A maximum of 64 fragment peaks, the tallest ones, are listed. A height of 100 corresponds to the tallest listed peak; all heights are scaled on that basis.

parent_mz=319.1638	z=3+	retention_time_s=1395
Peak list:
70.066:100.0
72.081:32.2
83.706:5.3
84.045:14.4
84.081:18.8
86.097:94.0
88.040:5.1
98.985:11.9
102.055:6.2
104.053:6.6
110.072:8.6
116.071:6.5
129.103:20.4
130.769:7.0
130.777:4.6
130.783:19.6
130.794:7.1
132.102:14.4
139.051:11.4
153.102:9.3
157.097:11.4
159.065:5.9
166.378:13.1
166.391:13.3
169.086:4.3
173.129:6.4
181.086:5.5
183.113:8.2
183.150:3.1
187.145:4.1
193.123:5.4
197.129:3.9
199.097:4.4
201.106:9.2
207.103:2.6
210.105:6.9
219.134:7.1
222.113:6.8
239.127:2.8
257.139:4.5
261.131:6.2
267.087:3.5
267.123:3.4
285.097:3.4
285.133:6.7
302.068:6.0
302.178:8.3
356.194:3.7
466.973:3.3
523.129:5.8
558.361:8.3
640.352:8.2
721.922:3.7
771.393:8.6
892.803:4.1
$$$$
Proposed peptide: SPMQRHSI, 98%
Formula: C39H66N14O12S | Theoretical neutral mass: 954.4705 Da | Mass error: -1.0 ppm | Explained intensity: 45% | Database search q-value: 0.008 | Source protein: Cytospin-A (SPECC1L, Q69YQ0) | Taxon: Homo sapiens | Neutral mass: 954.470 Da | Order not shown by the fragments: S1-P2, Q4-R5
Peak labels: 70.066 = P immonium | 84.045 = Q-NH3 immonium | 86.097 = L/I immonium | 104.053 = M immonium | 110.072 = H immonium | 132.102 = y1 | 157.097 = a2 | 219.134 = y2 | 356.194 = y3 | 640.352 = y5 | 771.393 = y6

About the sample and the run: Taxonomy: Homo sapiens. Recorded for this sample: material: leukemic blasts; clinical group: acute myeloid leukemia; extract: MHC class I peptides. The experiment did not involve protease digestion of the sample. Acquired on Q Exactive HF.